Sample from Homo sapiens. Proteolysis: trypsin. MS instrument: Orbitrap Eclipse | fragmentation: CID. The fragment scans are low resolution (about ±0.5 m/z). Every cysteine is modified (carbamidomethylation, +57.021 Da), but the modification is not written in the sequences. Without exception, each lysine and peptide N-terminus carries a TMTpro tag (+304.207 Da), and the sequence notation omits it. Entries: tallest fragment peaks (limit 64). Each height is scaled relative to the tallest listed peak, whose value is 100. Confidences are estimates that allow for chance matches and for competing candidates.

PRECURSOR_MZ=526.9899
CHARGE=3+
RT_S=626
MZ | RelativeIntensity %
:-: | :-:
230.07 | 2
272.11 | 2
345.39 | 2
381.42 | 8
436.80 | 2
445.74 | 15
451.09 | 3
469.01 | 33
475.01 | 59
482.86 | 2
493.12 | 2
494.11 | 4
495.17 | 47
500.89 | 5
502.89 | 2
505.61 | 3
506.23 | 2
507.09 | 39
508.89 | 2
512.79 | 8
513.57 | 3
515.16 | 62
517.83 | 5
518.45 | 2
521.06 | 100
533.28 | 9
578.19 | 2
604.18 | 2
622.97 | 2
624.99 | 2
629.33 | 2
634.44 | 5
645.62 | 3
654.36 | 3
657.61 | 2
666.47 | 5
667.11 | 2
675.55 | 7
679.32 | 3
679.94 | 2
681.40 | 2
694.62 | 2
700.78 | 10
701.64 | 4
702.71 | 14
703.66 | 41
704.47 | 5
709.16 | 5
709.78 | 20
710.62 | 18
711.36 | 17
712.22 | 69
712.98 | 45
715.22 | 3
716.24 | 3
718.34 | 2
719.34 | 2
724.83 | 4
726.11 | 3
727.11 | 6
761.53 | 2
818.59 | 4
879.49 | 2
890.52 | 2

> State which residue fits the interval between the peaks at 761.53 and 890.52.
Between the peaks lies a gap of 128.99, matching glutamate (E), for which the residue mass is 129.04.

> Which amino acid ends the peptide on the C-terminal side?
R (arginine).

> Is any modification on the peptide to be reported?
No modification to report.

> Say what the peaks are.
{"272.11": "y(2)", "761.53": "y(4)", "381.42": "y(4)(2+)", "890.52": "y(5)", "445.74": "y(5)(2+)", "533.28": "b(2)", "818.59": "b(4)", "654.36": "b(6)(2+)", "702.71": "b(7)(2+)", "469.01": "b(7)(3+)", "521.06": "precursor-18(3+)"}

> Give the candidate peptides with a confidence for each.
IDREGKPR - firm, 98%

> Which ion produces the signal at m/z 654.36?
mz=654.36; ion=b(6)(2+); description=the first 6 residues (IDREGK), charge 2+